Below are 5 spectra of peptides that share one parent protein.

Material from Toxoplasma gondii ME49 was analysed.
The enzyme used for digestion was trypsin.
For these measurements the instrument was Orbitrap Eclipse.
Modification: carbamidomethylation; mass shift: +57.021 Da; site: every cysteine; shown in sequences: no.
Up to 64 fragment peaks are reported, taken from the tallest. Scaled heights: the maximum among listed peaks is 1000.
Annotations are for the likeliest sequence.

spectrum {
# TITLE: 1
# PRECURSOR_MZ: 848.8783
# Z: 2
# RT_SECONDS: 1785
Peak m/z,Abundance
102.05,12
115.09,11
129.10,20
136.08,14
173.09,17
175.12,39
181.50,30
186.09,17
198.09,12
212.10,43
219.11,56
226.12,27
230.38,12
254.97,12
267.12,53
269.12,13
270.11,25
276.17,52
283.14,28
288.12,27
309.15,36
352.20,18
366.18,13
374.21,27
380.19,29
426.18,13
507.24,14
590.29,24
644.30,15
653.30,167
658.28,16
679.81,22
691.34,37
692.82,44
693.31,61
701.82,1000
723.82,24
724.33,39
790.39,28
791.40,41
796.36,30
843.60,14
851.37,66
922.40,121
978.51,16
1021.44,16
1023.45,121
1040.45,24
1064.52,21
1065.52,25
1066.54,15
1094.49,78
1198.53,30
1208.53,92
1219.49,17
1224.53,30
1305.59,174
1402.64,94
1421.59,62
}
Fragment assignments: 175.12: y1, 374.21: y3, 590.29: y5, 691.34: y6, 851.37: y7, 426.18: y7(2+), 922.40: y8, 1023.45: y9, 1094.49: y10, 1208.53: y11, 1305.59: y12, 653.30: y12(2+), 1402.64: y13, 701.82: y13(2+), 644.30: y12-H2O(2+), 692.82: y13-H2O(2+), 693.31: y13-NH3(2+), 267.12: a2, 173.09: int(AT), 186.09: int(NA), 212.10: int(PN), 270.11: int(SEA-H2O), 283.14: int(PNA), 288.12: int(SEA), 309.15: int(PPN), 380.19: int(PPNA), 102.05: E immonium, 136.08: Y immonium
Suggested sequence: YMPPNATACTSEAQR (very high)

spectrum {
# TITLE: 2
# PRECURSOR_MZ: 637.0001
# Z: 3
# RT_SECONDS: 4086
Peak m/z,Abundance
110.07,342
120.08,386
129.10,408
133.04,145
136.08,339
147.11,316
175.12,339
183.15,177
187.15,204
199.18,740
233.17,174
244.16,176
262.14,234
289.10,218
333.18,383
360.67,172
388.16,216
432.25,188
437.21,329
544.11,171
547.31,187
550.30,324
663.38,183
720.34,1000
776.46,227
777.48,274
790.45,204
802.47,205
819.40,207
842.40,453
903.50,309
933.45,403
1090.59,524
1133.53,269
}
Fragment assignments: 147.11: y1, 262.14: y2, 333.18: y3, 432.25: y4, 720.34: y6, 360.67: y6(2+), 819.40: y7, 933.45: y9, 1133.53: y11, 663.38: b6, 776.46: b7, 1090.59: b11, 129.10: y1-H2O, 199.18: a2, 289.10: int(CQ), 388.16: int(VCQ), 437.21: int(GLHE), 110.07: H immonium, 133.04: C(cam) immonium
Suggested sequence: LIGLHEIAEGGVCQVADK (very high)

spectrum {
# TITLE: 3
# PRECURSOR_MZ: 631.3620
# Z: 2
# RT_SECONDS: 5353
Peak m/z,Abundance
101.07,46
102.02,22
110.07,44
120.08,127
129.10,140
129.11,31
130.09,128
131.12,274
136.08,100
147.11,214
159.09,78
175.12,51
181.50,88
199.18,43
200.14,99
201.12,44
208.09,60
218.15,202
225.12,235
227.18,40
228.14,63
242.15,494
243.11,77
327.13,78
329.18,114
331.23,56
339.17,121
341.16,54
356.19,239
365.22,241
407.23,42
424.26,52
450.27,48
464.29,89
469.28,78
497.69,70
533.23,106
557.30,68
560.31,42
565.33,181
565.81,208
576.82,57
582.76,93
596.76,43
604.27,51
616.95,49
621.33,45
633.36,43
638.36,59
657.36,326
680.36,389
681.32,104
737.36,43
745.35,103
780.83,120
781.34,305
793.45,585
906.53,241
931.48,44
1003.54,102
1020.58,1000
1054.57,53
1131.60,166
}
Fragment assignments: 147.11: y1, 218.15: y2, 365.22: y3, 464.29: y4, 565.33: y5, 680.36: y6, 793.45: y7, 906.53: y8, 1020.58: y9, 242.15: b2, 356.19: b3, 469.28: b4, 129.10: y1-H2O, 130.09: y1-NH3, 200.14: y2-H2O, 201.12: y2-NH3, 1003.54: y9-NH3, 1131.60: y10-NH3, 565.81: y10-H2O(2+), 225.12: b2-NH3, 339.17: b3-NH3, 199.18: int(LL-CO), 227.18: int(LL), 228.14: int(NL), 243.11: int(QN), 101.07: Q immonium, 120.08: F immonium
Suggested sequence: LQNLLDTVFAK (very high)

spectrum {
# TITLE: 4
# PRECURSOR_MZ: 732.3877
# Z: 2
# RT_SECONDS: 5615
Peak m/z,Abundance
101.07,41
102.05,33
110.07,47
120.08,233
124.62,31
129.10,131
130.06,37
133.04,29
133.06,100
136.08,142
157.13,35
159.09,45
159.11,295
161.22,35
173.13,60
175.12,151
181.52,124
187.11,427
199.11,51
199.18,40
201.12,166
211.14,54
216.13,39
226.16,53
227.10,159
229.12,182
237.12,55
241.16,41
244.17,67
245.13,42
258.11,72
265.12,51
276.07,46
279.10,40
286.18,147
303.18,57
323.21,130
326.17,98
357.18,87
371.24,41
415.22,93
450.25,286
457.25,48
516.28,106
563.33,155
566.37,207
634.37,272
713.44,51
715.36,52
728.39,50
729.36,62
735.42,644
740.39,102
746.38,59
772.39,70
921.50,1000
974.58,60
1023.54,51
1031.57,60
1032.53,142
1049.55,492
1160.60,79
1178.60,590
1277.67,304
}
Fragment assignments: 175.12: y1, 303.18: y2, 450.25: y3, 563.33: y4, 634.37: y5, 735.42: y6, 921.50: y7, 1049.55: y8, 1178.60: y9, 1277.67: y10, 187.11: b2, 286.18: b3, 415.22: b4, 729.36: b6, 1032.53: y8-NH3, 516.28: y8-H2O(2+), 159.11: a2, 201.12: int(VE-CO), 229.12: int(VE), 258.11: int(EQ), 357.18: int(VEQ), 101.07: Q immonium, 102.05: E immonium, 120.08: F immonium, 159.09: W immonium
Suggested sequence: SVVEQWTAIFQR (very high)

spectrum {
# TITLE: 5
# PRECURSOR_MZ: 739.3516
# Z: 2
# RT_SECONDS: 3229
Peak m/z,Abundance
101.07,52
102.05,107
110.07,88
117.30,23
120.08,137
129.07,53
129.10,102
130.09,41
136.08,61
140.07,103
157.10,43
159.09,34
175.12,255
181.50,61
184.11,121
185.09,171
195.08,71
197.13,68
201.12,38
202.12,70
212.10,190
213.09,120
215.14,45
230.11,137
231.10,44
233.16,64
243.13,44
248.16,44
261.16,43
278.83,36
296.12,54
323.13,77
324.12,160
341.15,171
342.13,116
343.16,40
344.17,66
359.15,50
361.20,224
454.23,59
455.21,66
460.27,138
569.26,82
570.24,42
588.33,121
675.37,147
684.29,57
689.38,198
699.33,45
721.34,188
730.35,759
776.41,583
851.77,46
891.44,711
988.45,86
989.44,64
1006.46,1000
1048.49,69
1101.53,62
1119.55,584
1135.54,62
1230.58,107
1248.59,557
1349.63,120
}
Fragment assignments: 175.12: y1, 361.20: y2, 460.27: y3, 588.33: y4, 689.38: y5, 776.41: y6, 891.44: y7, 1006.46: y8, 1119.55: y9, 1248.59: y10, 1349.63: y11, 230.11: b2, 344.17: y2-NH3, 988.45: y8-H2O, 989.44: y8-NH3, 1101.53: y9-H2O, 1230.58: y10-H2O, 212.10: b2-H2O, 213.09: b2-NH3, 341.15: b3-H2O, 342.13: b3-NH3, 454.23: b4-H2O, 455.21: b4-NH3, 569.26: b5-H2O, 570.24: b5-NH3, 684.29: b6-H2O, 101.07: a1, 202.12: a2, 730.35: parent-H2O(2+), 215.14: int(EL-CO), 231.10: int(TE), 243.13: int(EL), 102.05: E immonium, 159.09: W immonium
Suggested sequence: QTELDDSTQVWR (very high)

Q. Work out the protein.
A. PGAP1 family protein (TGME49_205040, S8GDV6).